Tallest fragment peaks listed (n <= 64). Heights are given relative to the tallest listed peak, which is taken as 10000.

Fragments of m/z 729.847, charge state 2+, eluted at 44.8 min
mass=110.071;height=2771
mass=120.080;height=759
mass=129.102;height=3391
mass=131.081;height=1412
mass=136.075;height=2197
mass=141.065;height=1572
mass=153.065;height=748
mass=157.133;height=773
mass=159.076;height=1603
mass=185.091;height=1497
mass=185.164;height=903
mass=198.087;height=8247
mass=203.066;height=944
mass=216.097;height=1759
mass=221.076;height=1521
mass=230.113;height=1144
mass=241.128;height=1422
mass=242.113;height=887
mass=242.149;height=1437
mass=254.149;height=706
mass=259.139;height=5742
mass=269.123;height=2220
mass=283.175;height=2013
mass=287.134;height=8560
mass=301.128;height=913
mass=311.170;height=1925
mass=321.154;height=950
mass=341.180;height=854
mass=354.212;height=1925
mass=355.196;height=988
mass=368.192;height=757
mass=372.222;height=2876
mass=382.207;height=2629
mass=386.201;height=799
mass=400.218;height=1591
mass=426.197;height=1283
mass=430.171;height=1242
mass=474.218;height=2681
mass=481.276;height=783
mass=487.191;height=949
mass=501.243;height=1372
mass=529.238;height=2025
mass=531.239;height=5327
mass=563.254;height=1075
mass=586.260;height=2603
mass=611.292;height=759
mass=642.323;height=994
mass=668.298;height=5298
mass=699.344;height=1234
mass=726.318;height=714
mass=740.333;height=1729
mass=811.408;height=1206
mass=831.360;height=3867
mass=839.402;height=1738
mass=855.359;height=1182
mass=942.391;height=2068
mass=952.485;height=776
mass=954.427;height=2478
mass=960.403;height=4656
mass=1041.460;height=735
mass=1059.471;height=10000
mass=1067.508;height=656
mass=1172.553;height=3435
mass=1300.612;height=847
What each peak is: 221.08 is y2, 474.22 is y5, 531.24 is y6, 668.30 is y7, 831.36 is y8, 960.40 is y9, 1059.47 is y10, 1172.55 is y11, 1300.61 is y13, 159.08 is b2, 216.10 is b3, 287.13 is b4, 400.22 is b5, 203.07 is y2-H2O, 942.39 is y9-H2O, 1041.46 is y10-H2O, 141.07 is b2-H2O, 198.09 is b3-H2O, 269.12 is b4-H2O, 382.21 is b5-H2O, 481.28 is b6-H2O, 131.08 is a2, 259.14 is a4, 372.22 is a5, 230.11 is internal TGA, 242.15 is internal GAI, 254.15 is internal PGV, 301.13 is internal YH, 311.17 is internal GPGV, 430.17 is internal EYH, 487.19 is internal EYHG, 529.24 is internal VEYH, 110.07 is imm(H), 136.08 is imm(Y)
Sequences that fit:
* GTGAIVEYHGPGVDS | 99%
Mods: none; Molecular formula: C63H95N17O23; Matched intensity: 71%; Source protein: Aconitate hydratase, mitochondrial (ACO2, Q99798); Species: Homo sapiens; Measured neutral mass: 1457.679 Da; Order not shown by the fragments: G1-T2, P11-V13, D14-S15

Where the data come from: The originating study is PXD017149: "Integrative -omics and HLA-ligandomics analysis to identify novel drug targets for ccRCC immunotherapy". Organism(s): Homo sapiens. Sample details: material: tumor tissue; clinical group: clear cell renal cell carcinoma; extract: HLA class II peptides (Tü39 and L243 immunoprecipitation). Enzyme: none (no digestion step). Fragmentation was carried out by HCD, with LTQ Orbitrap as the instrument.